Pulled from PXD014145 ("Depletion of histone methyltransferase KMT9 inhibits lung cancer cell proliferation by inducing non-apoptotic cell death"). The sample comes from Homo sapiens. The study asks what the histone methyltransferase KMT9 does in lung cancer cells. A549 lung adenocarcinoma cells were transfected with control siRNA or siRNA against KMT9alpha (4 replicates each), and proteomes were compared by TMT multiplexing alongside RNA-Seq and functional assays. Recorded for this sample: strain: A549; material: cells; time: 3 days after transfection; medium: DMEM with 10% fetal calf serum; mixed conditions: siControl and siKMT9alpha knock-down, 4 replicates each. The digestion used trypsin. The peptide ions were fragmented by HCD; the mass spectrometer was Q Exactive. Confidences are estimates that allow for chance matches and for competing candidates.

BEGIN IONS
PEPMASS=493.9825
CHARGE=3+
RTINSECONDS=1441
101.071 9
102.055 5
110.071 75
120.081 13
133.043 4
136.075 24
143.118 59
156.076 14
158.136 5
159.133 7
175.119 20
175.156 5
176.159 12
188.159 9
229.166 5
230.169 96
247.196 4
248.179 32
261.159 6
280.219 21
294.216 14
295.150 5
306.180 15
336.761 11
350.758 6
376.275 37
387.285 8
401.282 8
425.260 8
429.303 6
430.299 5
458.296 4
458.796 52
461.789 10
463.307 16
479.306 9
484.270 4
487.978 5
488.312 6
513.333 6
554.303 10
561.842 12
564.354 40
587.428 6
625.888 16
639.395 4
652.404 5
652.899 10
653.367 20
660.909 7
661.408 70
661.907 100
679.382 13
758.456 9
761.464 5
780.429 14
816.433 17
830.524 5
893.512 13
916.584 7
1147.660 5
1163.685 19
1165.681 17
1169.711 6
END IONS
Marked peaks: 376.275 y1; 463.307 y2; 564.354 y3; 679.382 y4; 780.429 y5; 893.512 y6; 587.428 b1; 294.216 b1++; 350.758 b2++; 401.282 b3++; 916.584 b4; 458.796 b4++; 487.978 precursor-H2O+++; 488.312 precursor-NH3+++; 230.169 intact tag
Leading candidate: [+229.1629]-K[+229.1629]LTDTSK[+229.1629]
Certainty: high
Mods: a TMT 6/10/11-plex tag on the N-terminus, a TMT 6/10/11-plex tag on K1 and a TMT 6/10/11-plex tag on K7 | Calculated mass: 1478.9277 Da | Share of listed intensity explained: 30% | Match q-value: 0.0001 | Source protein: Cell division cycle and apoptosis regulator protein 1 (CCAR1, Q8IX12) | Position in protein: 978-984 | Measured neutral mass: 1478.926 Da | Order not fixed by the main ion series: none